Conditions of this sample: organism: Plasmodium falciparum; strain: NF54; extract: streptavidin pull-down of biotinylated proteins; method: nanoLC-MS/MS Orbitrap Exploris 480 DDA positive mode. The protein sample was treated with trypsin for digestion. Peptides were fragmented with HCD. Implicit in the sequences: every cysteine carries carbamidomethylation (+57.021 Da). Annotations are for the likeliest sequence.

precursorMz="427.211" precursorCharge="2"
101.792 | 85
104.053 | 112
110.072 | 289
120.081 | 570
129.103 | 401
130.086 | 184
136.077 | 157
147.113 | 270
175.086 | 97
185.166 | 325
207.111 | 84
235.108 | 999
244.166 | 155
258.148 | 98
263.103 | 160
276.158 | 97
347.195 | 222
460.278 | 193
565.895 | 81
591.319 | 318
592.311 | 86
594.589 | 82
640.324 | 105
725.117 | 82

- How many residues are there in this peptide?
  The peptide is 7 residues long.

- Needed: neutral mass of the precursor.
  (m/z − 1.00728) × 2 = 852.407 Da.

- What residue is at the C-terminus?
  Lysine [K].

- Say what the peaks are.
  y1+ +K 147.113; y2+ +E 276.158; y3+ +A 347.195; y4+ +L 460.278; y5+ +M 591.319; b2+ +DF 263.103; y1-H2O+ 129.103; y1-NH3+ 130.086; y2-H2O+ 258.148; a2+ 235.108; M immonium 104.053; F immonium 120.081

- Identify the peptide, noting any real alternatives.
  - DFMLAEK	secure

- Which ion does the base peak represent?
  The ion observed at m/z 235.108 is a2+. It represents the first 2 residues (DF), charge 1+, minus CO.

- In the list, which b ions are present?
  b2.